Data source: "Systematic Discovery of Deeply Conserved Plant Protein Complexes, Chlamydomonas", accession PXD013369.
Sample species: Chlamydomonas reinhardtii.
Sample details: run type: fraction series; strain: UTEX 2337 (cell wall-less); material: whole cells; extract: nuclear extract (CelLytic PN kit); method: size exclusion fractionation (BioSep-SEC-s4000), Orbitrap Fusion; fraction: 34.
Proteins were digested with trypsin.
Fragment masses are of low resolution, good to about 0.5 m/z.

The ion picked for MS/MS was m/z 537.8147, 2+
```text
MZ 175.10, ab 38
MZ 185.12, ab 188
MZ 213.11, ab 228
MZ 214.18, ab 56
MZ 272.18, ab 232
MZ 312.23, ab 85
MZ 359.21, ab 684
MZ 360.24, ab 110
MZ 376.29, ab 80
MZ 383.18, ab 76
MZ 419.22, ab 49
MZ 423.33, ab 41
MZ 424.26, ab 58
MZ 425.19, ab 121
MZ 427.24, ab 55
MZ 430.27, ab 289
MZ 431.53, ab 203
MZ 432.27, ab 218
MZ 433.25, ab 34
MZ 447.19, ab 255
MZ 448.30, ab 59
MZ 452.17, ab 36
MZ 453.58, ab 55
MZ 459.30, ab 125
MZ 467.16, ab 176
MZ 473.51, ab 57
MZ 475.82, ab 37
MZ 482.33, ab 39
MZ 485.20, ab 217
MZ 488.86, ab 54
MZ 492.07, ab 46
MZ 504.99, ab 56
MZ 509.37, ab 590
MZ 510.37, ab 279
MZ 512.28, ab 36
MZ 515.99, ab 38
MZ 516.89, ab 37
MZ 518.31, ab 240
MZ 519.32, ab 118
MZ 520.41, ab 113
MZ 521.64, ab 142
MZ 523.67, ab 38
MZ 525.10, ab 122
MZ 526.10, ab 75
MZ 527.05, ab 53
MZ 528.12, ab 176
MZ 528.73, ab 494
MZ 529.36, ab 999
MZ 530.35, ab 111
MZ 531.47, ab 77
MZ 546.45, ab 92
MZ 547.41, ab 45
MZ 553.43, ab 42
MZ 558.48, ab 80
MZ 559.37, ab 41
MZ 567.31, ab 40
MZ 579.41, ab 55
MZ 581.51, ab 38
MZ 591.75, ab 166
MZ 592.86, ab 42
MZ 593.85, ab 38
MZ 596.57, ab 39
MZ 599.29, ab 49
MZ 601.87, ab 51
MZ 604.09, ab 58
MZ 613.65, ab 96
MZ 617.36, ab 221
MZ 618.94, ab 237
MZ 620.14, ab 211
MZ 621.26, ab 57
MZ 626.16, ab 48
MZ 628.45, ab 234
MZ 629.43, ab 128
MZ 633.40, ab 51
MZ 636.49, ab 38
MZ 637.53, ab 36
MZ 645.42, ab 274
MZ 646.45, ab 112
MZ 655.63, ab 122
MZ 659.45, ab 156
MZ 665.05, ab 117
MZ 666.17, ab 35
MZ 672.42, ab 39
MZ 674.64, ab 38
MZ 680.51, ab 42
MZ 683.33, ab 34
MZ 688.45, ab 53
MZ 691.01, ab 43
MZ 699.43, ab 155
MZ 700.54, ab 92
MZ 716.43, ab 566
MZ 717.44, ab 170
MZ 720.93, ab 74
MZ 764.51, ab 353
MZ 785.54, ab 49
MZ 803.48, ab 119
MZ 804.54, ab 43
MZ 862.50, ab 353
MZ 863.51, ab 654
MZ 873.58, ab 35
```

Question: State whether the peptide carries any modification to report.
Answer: No, nothing to report.

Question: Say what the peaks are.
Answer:
- 529.36: y5
- 359.21: y3
- 716.43: b7
- 528.73: precursor-18^2
- 862.50: y8
- 430.27: y4
- 645.42: b6
- 447.19: b4
- 518.31: a5
- 628.45: y6
- 272.18: y2
- 213.11: b2
- 185.12: a2
- 717.44: b7 iso1
- 699.43: y7
- 629.43: y6 iso1
- 803.48: b8
- 646.45: b6 iso1
- 530.35: y5 iso1
- 360.24: y3 iso1
- 546.45: b5
- 700.54: y7 iso1
- 376.29: b3
- 448.30: b4 iso1
- 785.54: b8-18
- 419.22: a4
- 547.41: b5 iso1
- 804.54: b8 iso1
- 175.10: y1
- 512.28: y5-17

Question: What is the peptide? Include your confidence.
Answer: VLYAVVASPR
Conf.: 0.99

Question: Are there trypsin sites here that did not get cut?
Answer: Zero missed sites.

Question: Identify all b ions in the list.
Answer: b2, b3, b4, b5, b6, b7 and b8.